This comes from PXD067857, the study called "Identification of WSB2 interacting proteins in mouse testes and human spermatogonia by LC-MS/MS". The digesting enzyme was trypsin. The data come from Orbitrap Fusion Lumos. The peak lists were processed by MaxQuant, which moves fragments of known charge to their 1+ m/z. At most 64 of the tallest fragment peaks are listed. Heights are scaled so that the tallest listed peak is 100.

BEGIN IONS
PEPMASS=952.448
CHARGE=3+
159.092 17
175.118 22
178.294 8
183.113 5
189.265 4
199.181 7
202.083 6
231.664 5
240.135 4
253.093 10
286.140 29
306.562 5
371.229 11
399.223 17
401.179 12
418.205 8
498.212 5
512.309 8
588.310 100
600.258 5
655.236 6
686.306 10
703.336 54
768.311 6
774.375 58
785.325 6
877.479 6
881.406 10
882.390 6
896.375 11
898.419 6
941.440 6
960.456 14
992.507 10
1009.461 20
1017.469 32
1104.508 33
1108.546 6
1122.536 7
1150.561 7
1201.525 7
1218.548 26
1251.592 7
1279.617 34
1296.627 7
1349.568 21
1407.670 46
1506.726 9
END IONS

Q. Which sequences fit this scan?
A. GDLIILDHDTGEQVMNSGWAN[+0.9840]GINER (confident)

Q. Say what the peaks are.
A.
mz,ion
159.092,imm. W
175.118,y1
202.083,int. NS
253.093,int. DH
286.140,b3
371.229,a4
399.223,b4
401.179,y3-17
418.205,y3
512.309,b5
588.310,y5
686.306,y6-17
703.336,y6
774.375,y7
877.479,b8
960.456,y8
992.507,b9
1017.469,y9
1104.508,y10
1150.561,b11
1201.525,y11-17
1218.548,y11
1279.617,b12
1407.670,b13

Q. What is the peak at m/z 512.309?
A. The identity of the m/z 512.309 peak is b5: the first 5 residues (GDLII), charge 1+.

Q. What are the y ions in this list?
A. y1, y3, y5, y6, y7, y8, y9, y10 and y11.

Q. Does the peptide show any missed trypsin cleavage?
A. Zero missed sites.